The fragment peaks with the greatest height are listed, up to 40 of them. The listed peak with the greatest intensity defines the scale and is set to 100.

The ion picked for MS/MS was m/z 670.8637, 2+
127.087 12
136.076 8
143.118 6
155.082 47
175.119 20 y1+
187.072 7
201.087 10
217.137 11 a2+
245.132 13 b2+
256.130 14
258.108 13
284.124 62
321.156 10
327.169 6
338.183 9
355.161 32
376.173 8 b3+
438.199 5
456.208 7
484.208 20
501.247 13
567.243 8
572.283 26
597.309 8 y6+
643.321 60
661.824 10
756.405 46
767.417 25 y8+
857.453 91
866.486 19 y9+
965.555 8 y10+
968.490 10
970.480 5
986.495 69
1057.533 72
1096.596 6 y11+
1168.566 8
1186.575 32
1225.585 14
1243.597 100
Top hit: MLMVVGLGNPGPR
Posterior probability: 90%
Modified residues: none
Formula: C58H101N17O15S2
Calculated monoisotopic mass: 1339.7104 Da
Mass error: +1.8 ppm
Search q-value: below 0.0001

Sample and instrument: Sampled organism(s): Moorella thermoacetica ATCC 39073. Experimental condition: strain: ATCC 39073. For digestion, trypsin was used. Run on Orbitrap Fusion Lumos, fragmented with HCD.